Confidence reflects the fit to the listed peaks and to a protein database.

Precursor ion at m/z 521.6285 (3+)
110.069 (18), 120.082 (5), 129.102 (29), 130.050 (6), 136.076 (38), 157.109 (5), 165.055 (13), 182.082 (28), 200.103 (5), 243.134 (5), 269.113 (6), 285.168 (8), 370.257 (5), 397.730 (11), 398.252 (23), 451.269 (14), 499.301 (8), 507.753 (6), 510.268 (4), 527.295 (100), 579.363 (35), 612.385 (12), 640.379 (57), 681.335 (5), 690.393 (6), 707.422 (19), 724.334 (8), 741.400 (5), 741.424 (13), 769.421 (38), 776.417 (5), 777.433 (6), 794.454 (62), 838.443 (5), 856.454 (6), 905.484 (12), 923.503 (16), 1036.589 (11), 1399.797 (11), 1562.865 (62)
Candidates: {"RQLELESQKRLY": "confident"}
Backbone bonds with an ion: 9 of 11; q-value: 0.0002; Taxon: Homo sapiens; Neutral mass: 1561.864 Da
Explained peaks:
110.069 18 n/a
120.082 5 n/a
129.102 29 n/a
130.050 6 n/a
136.076 38 immonium Y
157.109 5 n/a
165.055 13 n/a
182.082 28 y1
200.103 5 n/a
243.134 5 int(LE)
269.113 6 n/a
285.168 8 b2
370.257 5 a3
397.730 11 y6++
398.252 23 b3
451.269 14 y3
499.301 8 a4
507.753 6 n/a
510.268 4 b4-NH3
527.295 100 b4
579.363 35 y4
612.385 12 a5
640.379 57 b5
681.335 5 n/a
690.393 6 y5-NH3
707.422 19 y5
724.334 8 n/a
741.400 5 n/a
741.424 13 a6
769.421 38 b6
776.417 5 n/a
777.433 6 y6-NH3
794.454 62 y6
838.443 5 b7-H2O
856.454 6 b7
905.484 12 y7-H2O
923.503 16 y7
1036.589 11 y8
1399.797 11 n/a
1562.865 62 precursor

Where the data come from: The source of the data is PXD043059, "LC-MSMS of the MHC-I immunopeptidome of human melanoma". The material is from Homo sapiens. Recorded for this sample: extract: MHC class I immunoprecipitated peptides. No protease step here; the peptides were measured undigested. Data were collected on orbitrap.